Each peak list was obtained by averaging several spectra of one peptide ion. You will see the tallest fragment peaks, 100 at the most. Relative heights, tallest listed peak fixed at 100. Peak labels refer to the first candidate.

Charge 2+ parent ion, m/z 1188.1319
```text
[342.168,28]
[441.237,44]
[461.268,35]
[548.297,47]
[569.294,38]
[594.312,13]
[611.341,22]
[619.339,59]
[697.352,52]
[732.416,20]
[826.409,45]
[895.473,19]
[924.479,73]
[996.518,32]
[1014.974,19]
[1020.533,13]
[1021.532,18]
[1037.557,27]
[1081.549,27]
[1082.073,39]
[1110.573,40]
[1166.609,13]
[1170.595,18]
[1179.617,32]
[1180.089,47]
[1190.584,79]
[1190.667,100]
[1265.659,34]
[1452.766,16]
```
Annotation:
* 461.27 = y4
* 548.30 = y5
* 619.34 = y6
* 732.42 = y7
* 895.47 = y8
* 996.52 = y9
* 1110.57 = y10
* 1081.55 = y19^2+
* 342.17 = b3
* 441.24 = b4
* 569.29 = b5
* 697.35 = b6
* 924.48 = b8
* 1037.56 = b9
* 1166.61 = b10
* 1265.66 = b11
* 1020.53 = b9-NH3
* 1179.62 = precursor-NH3^2+
Peptide: NVQVQQQVIEVNTYIASTVNK
P(correct): 0.99
PTMs: none | Cleavages seen: 15 of 20 | Order not shown by the fragments: N1-V2, Q7-V8, T18-K21

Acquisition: This sample is of Zea mays origin. Fragmentation technique: CID.